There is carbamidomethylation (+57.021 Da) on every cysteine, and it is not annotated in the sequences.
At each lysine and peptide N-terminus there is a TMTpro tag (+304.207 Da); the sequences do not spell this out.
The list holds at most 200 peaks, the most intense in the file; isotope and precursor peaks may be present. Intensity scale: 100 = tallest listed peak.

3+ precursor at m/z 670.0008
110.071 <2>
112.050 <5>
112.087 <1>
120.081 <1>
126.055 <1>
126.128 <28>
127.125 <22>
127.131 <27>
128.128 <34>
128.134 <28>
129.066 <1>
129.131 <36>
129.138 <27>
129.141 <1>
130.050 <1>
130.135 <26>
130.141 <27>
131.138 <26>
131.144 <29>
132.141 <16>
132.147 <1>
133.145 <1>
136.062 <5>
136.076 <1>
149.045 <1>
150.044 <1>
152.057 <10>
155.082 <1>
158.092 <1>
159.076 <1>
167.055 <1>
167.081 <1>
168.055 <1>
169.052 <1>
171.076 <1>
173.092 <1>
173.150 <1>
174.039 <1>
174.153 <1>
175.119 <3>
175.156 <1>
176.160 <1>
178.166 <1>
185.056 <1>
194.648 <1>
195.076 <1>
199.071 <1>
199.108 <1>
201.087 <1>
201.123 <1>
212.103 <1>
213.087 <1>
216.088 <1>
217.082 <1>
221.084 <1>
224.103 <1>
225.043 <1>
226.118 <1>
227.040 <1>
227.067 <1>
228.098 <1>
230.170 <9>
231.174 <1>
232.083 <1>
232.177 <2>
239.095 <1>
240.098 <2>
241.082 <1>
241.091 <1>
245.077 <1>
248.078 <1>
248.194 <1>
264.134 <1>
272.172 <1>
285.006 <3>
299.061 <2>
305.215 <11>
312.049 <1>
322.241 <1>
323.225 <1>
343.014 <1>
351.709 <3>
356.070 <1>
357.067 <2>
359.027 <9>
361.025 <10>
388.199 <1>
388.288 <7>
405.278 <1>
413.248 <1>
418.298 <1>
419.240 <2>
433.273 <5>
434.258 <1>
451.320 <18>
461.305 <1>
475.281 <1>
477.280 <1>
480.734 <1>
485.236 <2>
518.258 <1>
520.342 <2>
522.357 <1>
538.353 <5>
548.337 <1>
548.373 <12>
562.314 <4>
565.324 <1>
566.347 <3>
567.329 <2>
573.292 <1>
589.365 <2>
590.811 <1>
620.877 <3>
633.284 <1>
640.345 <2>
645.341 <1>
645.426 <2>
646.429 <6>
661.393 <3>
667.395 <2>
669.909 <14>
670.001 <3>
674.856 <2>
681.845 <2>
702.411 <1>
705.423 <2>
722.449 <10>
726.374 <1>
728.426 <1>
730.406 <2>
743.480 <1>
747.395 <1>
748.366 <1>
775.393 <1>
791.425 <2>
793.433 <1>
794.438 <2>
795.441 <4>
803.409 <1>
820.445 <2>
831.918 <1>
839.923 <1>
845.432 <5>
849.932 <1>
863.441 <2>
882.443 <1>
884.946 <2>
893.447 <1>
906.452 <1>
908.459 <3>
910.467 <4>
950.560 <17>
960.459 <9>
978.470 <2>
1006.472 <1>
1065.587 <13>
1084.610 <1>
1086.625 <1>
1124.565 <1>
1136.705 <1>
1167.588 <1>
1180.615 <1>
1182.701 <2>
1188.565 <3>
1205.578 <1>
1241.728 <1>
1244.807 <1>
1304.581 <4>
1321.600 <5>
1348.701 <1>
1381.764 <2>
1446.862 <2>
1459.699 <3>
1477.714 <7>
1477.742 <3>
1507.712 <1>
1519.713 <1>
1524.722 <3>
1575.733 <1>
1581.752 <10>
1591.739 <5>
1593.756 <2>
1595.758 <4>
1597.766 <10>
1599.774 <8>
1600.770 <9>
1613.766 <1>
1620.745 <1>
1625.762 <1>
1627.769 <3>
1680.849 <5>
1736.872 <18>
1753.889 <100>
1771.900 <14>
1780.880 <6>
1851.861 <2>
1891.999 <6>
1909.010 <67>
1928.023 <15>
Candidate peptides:
1. QES(ph)VDDLDRDK | 99%
Chemical formula: C68[13C]14H137N18[15N]4O33P
Error: -0.1 ppm
Matched intensity: 46%
Cleavages seen: 10 of 10
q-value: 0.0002
Organism: Mus musculus
Order not fixed by the main ion series: none
Interpreted peaks:
451.320 → y(1)
566.347 → y(2)
722.449 → y(3)
419.240 → y(4)(2+)
950.560 → y(5)
1065.587 → y(6)
1180.615 → y(7)
590.811 → y(7)(2+)
640.345 → y(8)(2+)
1575.733 → y(10)
433.273 → b(1)
562.314 → b(2)
548.337 → y(2)-18
705.423 → y(3)-17
820.445 → y(4)-17
1348.701 → y(9)-98
674.856 → y(9)-98(2+)
1477.742 → y(10)-98
730.406 → b(4)-98
845.432 → b(5)-98
960.459 → b(6)-98
1188.565 → b(8)-98
1459.699 → b(10)-98
405.278 → a(1)
670.001 → prec(3+)
112.087 → R-17 immonium
305.215 → intact tag
126.128 → reporter ion
127.125 → reporter ion
127.131 → reporter ion
128.128 → reporter ion
128.134 → reporter ion
129.131 → reporter ion
129.138 → reporter ion
129.141 → reporter ion
130.135 → reporter ion
130.141 → reporter ion
131.138 → reporter ion
131.144 → reporter ion
132.141 → reporter ion
132.147 → reporter ion
133.145 → reporter ion

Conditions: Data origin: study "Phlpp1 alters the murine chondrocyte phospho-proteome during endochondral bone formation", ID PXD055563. Derived from Mus musculus. Digestion: trypsin. The mass spectrometer used for acquisition was Orbitrap Fusion Lumos.